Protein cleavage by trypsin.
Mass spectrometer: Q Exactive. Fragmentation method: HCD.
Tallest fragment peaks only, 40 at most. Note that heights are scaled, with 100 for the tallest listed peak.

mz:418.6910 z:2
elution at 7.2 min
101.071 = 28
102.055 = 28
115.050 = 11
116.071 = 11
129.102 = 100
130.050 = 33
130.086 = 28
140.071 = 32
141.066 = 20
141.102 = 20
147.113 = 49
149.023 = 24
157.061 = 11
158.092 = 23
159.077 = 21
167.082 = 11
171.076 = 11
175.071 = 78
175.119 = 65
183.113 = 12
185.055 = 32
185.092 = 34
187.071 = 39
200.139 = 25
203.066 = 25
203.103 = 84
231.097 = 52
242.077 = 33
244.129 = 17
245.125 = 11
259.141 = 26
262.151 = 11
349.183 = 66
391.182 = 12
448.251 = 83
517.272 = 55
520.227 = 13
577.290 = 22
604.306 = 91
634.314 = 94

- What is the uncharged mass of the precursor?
  Mass (neutral) 835.367 Da, computed as (m/z − 1.00728) × 2.

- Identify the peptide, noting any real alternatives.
  #1 DSGEVSSR (99%)

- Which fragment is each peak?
  102.06 immonium E, 158.09 y1-NH3+, 175.07 a2+, 175.12 y1+, 185.06 b2-H2O+, 203.07 b2+, 242.08 b3-H2O+, 245.13 y2-NH3+, 262.15 y2+, 349.18 y3+, 448.25 y4+, 577.29 y5+, 634.31 y6+

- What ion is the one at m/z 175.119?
  m/z 175.119 corresponds to y1+, i.e. the last residue (R), charge 1+.